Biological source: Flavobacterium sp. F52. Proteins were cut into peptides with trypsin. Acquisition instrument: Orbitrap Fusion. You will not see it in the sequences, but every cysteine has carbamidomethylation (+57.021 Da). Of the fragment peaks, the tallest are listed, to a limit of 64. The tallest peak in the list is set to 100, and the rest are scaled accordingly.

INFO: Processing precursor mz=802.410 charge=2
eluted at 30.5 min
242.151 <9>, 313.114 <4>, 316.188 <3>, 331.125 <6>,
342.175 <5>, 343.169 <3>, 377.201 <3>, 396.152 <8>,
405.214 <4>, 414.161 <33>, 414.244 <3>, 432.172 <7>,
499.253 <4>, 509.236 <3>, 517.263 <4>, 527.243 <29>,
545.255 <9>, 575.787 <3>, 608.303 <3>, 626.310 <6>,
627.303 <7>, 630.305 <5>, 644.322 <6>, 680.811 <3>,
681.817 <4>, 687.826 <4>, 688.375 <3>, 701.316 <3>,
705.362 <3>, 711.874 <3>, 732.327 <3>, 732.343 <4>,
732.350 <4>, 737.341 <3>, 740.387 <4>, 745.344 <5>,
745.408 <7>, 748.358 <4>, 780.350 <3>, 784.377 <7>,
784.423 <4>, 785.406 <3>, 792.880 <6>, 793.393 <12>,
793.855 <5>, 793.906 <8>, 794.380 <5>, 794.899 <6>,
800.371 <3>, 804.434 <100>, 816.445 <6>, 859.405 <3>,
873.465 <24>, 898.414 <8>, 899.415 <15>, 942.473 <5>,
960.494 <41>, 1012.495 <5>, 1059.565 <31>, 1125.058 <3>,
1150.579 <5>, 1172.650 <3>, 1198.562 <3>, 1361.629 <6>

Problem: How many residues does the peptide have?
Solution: A total of 16 residues.

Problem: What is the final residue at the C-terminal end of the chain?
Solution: K, that is, lysine.

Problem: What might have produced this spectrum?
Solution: DNTTIVSGAGEADIIK, very strong, 99%

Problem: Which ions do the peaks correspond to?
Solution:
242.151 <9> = ?, 313.114 <4> = b3-H2O+, 316.188 <3> = int. TTI, 331.125 <6> = b3+,
342.175 <5> = ?, 343.169 <3> = ?, 377.201 <3> = ?, 396.152 <8> = ?,
405.214 <4> = ?, 414.161 <33> = b4-H2O+, 414.244 <3> = ?, 432.172 <7> = b4+,
499.253 <4> = ?, 509.236 <3> = ?, 517.263 <4> = a5+, 527.243 <29> = b5-H2O+,
545.255 <9> = b5+, 575.787 <3> = ?, 608.303 <3> = ?, 626.310 <6> = b6-H2O+,
627.303 <7> = b6-NH3+, 630.305 <5> = ?, 644.322 <6> = b6+, 680.811 <3> = ?,
681.817 <4> = ?, 687.826 <4> = ?, 688.375 <3> = ?, 701.316 <3> = ?,
705.362 <3> = ?, 711.874 <3> = ?, 732.327 <3> = ?, 732.343 <4> = ?,
732.350 <4> = ?, 737.341 <3> = ?, 740.387 <4> = ?, 745.344 <5> = ?,
745.408 <7> = y7+, 748.358 <4> = ?, 780.350 <3> = ?, 784.377 <7> = ?,
784.423 <4> = ?, 785.406 <3> = ?, 792.880 <6> = ?, 793.393 <12> = ?,
793.855 <5> = ?, 793.906 <8> = ?, 794.380 <5> = ?, 794.899 <6> = ?,
800.371 <3> = ?, 804.434 <100> = ?, 816.445 <6> = y8+, 859.405 <3> = b9+,
873.465 <24> = y9+, 898.414 <8> = ?, 899.415 <15> = b10-NH3+, 942.473 <5> = ?,
960.494 <41> = y10+, 1012.495 <5> = ?, 1059.565 <31> = y11+, 1125.058 <3> = ?,
1150.579 <5> = ?, 1172.650 <3> = y12+, 1198.562 <3> = ?, 1361.629 <6> = ?

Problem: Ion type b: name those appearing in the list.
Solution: b3, b4, b5, b6 and b9.